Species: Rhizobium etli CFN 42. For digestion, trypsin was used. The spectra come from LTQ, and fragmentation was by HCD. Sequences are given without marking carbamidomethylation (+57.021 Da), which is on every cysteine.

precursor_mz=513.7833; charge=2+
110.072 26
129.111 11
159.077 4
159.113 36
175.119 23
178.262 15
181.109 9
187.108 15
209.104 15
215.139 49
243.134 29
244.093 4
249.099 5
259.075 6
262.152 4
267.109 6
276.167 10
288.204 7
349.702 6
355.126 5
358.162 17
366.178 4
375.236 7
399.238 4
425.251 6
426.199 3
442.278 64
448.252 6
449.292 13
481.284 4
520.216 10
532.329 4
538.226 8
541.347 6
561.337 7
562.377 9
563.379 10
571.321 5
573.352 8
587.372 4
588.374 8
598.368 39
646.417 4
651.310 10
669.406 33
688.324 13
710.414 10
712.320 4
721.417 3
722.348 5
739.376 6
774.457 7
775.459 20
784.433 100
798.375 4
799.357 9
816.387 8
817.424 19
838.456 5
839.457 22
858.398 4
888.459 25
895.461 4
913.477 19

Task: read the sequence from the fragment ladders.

Given a precursor m/z of 513.7833 and a charge of 2+, the neutral mass equals 1025.552 Da.

y-ion series, C-terminus onward, starting at 19.018 (water plus a proton):
y1 175.119: +156.101 = R
y? 442.278: +267.159 = a gap (residues unknown)
y? 541.347: +99.069 = V
y? 598.368: +57.021 = G
y? 669.406: +71.038 = A
y? 784.433: +115.027 = D
y? 913.477: +129.044 = E
Delta (MH+ - last y): 113.08 = L/I

Starting from a proton (1.007), the b series reads from the N-terminus:
b2 243.134: +242.127 = a gap, perhaps E + L/I, or K + N
b3 358.162: +115.028 = D

These singly charged ions give only part of the sequence: LEDAGV(267.159 Da)R. I and L are not distinguished.

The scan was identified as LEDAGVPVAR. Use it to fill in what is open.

267.159 Da is PVA, whose residues add up to 267.158.
Whole peptide: calculated 1025.551 Da, measured 1025.552.

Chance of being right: 0.99
Marked peaks: y(1) = 175.119 | a(2) = 215.139 | b(2) = 243.134 | int(DAG) = 244.093 | b(3) = 358.162 | y(4)-NH3 = 425.251 | y(4) = 442.278 | y(5) = 541.347 | y(6) = 598.368 | y(7) = 669.406 | y(8) = 784.433 | y(9)-H2O = 895.461 | y(9) = 913.477